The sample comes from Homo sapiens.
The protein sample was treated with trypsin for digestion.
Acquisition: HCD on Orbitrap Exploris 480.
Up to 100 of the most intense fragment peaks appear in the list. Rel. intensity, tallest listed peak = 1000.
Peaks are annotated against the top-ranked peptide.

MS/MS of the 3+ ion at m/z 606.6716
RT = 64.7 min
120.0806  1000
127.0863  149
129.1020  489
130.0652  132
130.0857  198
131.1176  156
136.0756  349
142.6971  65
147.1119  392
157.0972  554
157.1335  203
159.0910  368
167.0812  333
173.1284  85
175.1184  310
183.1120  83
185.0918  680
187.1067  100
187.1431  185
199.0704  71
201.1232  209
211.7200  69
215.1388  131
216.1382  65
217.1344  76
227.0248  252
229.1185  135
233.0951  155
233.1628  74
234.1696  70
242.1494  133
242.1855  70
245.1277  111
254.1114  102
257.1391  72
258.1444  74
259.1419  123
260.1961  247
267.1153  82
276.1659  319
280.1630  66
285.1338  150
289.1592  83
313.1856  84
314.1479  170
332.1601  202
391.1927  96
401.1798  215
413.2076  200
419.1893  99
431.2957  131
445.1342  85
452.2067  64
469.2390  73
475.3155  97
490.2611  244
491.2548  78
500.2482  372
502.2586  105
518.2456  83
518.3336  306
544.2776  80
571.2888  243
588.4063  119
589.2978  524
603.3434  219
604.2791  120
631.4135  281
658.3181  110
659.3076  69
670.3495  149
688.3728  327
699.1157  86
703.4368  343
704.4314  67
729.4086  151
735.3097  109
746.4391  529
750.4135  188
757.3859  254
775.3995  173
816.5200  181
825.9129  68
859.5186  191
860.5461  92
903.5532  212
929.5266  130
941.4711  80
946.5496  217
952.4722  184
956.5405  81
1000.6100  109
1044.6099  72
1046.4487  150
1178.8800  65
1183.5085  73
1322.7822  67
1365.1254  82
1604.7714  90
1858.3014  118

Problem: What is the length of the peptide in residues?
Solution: It has 17 residues.

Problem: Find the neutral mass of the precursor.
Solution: 1816.993 Da, i.e. (m/z − 1.00728) × 3.

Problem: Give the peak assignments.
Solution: 120.0806 -> immonium F, 129.1020 -> y1-H2O, 130.0857 -> y1-NH3, 147.1119 -> y1, 157.0972 -> a2, 167.0812 -> b2-H2O, 173.1284 -> int. SL-CO, 183.1120 -> int. SL-H2O, 185.0918 -> b2, 187.1067 -> int. SV, 201.1232 -> int. SL, 217.1344 -> int. PF-CO, 229.1185 -> int. LD, 242.1855 -> y2-H2O, 245.1277 -> int. PF, 258.1444 -> int. SVA, 259.1419 -> int. SK[Carbamyl], 260.1961 -> y2, 314.1479 -> b3-H2O, 332.1601 -> b3, 401.1798 -> b4-H2O, 419.1893 -> b4, 431.2957 -> y3, 500.2482 -> b5-H2O, 518.3336 -> y4, 571.2888 -> b6-H2O, 589.2978 -> b6, 631.4135 -> y5, 670.3495 -> b7-H2O, 688.3728 -> b7, 729.4086 -> y6-NH3, 746.4391 -> y6, 757.3859 -> b8-H2O, 775.3995 -> b8, 859.5186 -> y7, 929.5266 -> y8-NH3, 941.4711 -> b10-H2O, 946.5496 -> y8

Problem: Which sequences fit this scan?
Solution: SPFSVAVSPSLDLSK[Carbamyl]IK, good